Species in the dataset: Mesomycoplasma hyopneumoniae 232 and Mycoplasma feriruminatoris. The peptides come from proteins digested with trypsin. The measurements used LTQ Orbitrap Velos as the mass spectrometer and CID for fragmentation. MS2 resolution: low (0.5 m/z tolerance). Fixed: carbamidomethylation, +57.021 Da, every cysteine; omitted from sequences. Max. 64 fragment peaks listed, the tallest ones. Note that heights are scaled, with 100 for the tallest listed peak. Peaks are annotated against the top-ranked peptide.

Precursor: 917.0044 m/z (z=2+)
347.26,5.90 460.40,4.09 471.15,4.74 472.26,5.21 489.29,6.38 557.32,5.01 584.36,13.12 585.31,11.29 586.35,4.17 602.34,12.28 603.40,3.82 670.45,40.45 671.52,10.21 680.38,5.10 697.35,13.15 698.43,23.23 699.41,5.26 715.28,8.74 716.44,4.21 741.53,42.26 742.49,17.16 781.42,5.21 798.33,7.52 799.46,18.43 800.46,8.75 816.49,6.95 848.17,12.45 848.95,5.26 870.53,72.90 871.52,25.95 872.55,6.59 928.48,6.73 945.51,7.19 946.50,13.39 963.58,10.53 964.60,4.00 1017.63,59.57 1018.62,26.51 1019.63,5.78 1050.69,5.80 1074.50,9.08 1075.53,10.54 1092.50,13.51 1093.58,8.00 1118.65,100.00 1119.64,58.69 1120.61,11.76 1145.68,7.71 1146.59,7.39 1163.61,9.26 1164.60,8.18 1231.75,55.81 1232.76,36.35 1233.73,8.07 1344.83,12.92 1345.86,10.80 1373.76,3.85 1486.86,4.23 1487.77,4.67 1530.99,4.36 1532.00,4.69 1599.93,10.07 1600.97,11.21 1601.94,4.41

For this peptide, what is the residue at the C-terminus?
K = lysine.

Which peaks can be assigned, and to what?
347.26: y(3) +LSK
460.40: y(4) +L
670.45: y(6) +PI
741.53: y(7) +A
870.53: y(8) +E
1017.63: y(9) +F
1118.65: y(10) +T
1231.75: y(11) +I
1344.83: y(12) +I
1530.99: y(14) +GE
489.29: b(5)
602.34: b(6) +I
715.28: b(7) +I
816.49: b(8) +T
963.58: b(9) +F
1092.50: b(10) +E
1163.61: b(11) +A
1373.76: b(13) +PI
1486.86: b(14) +L
1600.97: y(15)-NH3
471.15: b(5)-H2O
472.26: b(5)-NH3
584.36: b(6)-H2O
697.35: b(7)-H2O
698.43: b(7)-NH3
798.33: b(8)-H2O
799.46: b(8)-NH3
945.51: b(9)-H2O
946.50: b(9)-NH3
1074.50: b(10)-H2O
1075.53: b(10)-NH3
1145.68: b(11)-H2O
1599.93: b(15) or y(15)-H2O
603.40: b(6)+i
671.52: y(6)+i
699.41: b(7)-NH3+i
716.44: b(7)+i
742.49: y(7)+i
800.46: b(8)-NH3+i
871.52: y(8)+i
964.60: b(9)+i
1018.62: y(9)+i
1093.58: b(10)+i
1119.64: y(10)+i
1164.60: b(11)+i
1232.76: y(11)+i
1345.86: y(12)+i
1487.77: b(14)+i
1532.00: y(14)+i
1601.94: y(15)-NH3+i

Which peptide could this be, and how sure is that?
NTSGEIITFEAPILLSK, very strong, 99%

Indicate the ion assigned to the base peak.
mz=1118.65; ion=y(10); description=the last 10 residues (TFEAPILLSK), charge 1+

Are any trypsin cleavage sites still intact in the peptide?
Missed sites: 0.

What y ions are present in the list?
y3, y4, y6, y7, y8, y9, y10, y11, y12 and y14.